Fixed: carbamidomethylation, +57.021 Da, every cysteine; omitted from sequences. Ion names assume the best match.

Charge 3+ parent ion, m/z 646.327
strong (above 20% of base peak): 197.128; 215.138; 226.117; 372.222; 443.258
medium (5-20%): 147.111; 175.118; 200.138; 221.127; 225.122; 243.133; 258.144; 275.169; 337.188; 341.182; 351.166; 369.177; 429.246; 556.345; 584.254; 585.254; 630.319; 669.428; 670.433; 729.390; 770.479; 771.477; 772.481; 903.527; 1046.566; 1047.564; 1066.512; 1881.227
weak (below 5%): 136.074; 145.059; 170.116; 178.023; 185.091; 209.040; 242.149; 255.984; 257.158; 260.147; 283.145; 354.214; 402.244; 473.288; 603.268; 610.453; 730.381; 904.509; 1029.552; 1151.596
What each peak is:
- 175.12: y1
- 402.24: y3
- 473.29: y4
- 630.32: b6
- 729.39: b7
Top candidate: RLSGTDVVDTTATM(+15.99)ALNR
How sure: strong
Elemental formula: C78H137N25O30S; Matched intensity: 8%; Protein's organism: Nitrospira moscoviensis; Observed mass: 1935.959 Da

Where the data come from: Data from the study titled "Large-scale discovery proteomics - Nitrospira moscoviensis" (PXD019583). Material from Nitrospira moscoviensis was analysed. Sample conditions: run type: fraction series; strain: M-1; genome: NZ_CP011801.1; material: cells; medium: NOB mineral salts medium with nitrite; setting: membrane bioreactor, steady state; extract: soluble protein fraction, high pH reversed-phase fractionated; fraction: high pH fraction 5. Peptides were generated by digestion with trypsin. These spectra were measured on Q Exactive.